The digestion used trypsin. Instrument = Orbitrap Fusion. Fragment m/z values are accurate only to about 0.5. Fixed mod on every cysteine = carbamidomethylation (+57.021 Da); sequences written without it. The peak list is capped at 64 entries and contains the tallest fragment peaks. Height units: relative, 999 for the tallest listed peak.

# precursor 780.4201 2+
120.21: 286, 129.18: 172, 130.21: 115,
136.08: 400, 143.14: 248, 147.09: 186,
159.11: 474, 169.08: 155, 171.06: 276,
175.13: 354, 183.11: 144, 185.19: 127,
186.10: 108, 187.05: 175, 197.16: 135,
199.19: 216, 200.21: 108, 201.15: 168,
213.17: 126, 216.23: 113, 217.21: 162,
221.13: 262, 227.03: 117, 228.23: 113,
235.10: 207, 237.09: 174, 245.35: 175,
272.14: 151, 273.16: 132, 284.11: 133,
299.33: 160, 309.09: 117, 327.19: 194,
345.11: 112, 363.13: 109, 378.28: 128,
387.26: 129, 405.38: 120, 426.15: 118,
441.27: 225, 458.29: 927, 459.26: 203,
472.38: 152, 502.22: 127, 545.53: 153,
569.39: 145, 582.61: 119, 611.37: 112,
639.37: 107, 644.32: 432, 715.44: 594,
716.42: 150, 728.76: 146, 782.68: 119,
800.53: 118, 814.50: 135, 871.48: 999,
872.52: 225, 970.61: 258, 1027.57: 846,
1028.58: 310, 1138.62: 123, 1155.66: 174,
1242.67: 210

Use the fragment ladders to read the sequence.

The precursor m/z of 780.4201 at charge 2+ translates to a neutral mass of 1558.826 Da.

y series (read from the C-terminus; start 19.018, water plus a proton):
y1 175.13: +156.11 = R
y? 458.29: +283.16 = a gap consistent with P + W
y? 644.32: +186.03 = W
y? 715.44: +71.12 = A
y? 814.50: +99.06 = V
y? 871.48: +56.98 = G
y? 970.61: +99.13 = V
y? 1027.57: +56.96 = G
y? 1155.66: +128.09 = K/Q
y? 1242.67: +87.01 = S
Delta mass, final y ion to intact peptide (MH+): 317.16 = a gap consistent with M + W

From these steps alone: (317.16 Da)S(K/Q)GVGVAW(283.16 Da)R.

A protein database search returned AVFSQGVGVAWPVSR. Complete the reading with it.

Gap 317.16 -> AVF (317.174)
Gap 283.16 -> PVS (283.153)
Peptide mass: 1558.826 Da (calculated).

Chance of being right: 99%
Ions assigned:
y1: 175.13
y4: 458.29
y5: 644.32
y6: 715.44
y7: 814.50
y8: 871.48
y9: 970.61
y10: 1027.57
y11: 1155.66
y12: 1242.67
b2: 171.06
y4-NH3: 441.27
y11-NH3: 1138.62
b4-H2O: 387.26
a2: 143.14
F immonium: 120.21
W immonium: 159.11
y4 isotope: 459.26
y6 isotope: 716.42
y8 isotope: 872.52
y10 isotope: 1028.58